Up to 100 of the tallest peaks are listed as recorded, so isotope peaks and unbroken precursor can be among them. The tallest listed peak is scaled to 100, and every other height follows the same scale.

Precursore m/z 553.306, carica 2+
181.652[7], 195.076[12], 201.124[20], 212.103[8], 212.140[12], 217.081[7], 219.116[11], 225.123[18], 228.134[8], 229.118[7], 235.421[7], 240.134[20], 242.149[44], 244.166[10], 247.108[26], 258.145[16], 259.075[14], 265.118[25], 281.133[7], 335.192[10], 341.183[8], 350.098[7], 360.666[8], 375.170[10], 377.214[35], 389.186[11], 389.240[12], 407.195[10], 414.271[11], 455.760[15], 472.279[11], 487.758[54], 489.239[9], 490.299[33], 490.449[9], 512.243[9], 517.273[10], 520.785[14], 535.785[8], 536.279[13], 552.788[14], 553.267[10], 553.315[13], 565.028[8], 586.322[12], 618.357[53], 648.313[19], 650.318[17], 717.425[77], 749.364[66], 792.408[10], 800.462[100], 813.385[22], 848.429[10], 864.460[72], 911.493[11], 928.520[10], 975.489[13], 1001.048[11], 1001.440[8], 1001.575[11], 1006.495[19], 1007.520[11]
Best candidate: IQM(ox)VQITTR (very high, 99%)
Calculated monoisotopic mass: 1104.5961 Da
Matched intensity: 45%
Bonds covered: 5 of 8
Organism: Chlorobaculum tepidum
Precursor neutral mass: 1104.597 Da
Residues the ladder does not order: I1-Q2, T7-R9
Identified fragments:
377.214 → y(3)
490.299 → y(4)
618.357 → y(5)
717.425 → y(6)
864.460 → y(7)
242.149 → b(2)
389.186 → b(3)
800.462 → y(7)-CH4SO
928.520 → y(8)-CH4SO
975.489 → y(8)-NH3
487.758 → y(8)-H2O(2+)
225.123 → b(2)-NH3
375.170 → int(QM(ox)V)

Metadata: Origin (species): Chlorobaculum tepidum TLS. Sample details: material: whole cell lysate; time: 20 hours post incubation. Digestion was done with trypsin. Ion dissociation was performed by HCD.